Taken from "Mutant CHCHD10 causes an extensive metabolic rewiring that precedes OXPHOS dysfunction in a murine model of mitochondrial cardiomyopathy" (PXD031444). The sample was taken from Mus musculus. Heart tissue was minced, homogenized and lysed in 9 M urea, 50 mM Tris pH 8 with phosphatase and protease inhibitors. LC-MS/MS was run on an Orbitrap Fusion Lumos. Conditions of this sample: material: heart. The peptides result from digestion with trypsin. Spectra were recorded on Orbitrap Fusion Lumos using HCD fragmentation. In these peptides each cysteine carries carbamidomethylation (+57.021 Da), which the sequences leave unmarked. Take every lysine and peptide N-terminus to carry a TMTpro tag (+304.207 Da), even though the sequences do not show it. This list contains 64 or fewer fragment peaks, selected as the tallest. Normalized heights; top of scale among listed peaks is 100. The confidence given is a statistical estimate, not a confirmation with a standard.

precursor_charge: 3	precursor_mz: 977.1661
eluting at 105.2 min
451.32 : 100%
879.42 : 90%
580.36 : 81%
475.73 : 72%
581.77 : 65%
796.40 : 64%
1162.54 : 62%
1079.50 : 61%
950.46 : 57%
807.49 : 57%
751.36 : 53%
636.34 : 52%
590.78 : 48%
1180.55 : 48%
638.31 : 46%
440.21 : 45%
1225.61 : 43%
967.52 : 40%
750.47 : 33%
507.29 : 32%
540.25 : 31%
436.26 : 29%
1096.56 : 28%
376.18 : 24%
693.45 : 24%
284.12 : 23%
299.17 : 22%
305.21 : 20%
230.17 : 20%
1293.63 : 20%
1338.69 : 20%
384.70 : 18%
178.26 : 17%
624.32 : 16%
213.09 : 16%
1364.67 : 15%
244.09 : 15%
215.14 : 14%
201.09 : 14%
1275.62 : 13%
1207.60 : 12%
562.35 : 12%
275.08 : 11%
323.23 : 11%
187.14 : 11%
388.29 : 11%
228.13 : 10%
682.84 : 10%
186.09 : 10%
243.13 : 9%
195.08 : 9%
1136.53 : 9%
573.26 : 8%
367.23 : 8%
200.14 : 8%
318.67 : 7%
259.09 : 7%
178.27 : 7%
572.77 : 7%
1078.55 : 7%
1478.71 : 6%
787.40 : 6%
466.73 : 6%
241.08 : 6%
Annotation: {"451.32": "y(1) +K", "580.36": "y(2) +E", "693.45": "y(3) +L", "750.47": "y(4) +G", "807.49": "y(5) +G", "967.52": "y(6) +C", "1096.56": "y(7) +E", "1225.61": "y(8) +E", "1338.69": "y(9) +I", "436.26": "b(1) +M", "507.29": "b(2) +A", "636.34": "b(3) +E", "751.36": "b(4) +D", "879.42": "b(5) +Q", "950.46": "b(6) +A", "1079.50": "b(7) +E", "1180.55": "b(8) +T", "1293.63": "b(9) +I", "1364.67": "b(10) +A", "1478.71": "b(11) +N", "562.35": "y(2)-18", "1078.55": "y(7)-18", "1207.60": "y(8)-18", "1162.54": "b(8)-18", "1275.62": "b(9)-18", "186.09": "int AN", "187.14": "int TI-28", "200.14": "int NL-28", "201.09": "int AE", "215.14": "int TI", "228.13": "int NL", "241.08": "int EE-18", "243.13": "int IE", "244.09": "int DQ", "259.09": "int EE", "275.08": "int CGG", "299.17": "int IAN", "305.21": "intact tag"}
Assignment: MAEDQAETIANLIEECGGLEK
Chance of being right: 0.99
Not ruled out: none
PTMs: only the fixed ones
Elemental formula: C111[13C]14H207N27[15N]4O44S2
Intensity explained: 66%
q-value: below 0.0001
Protein's organism: Mus musculus
Measured neutral mass: 2928.476 Da
Stretches of unproven order: none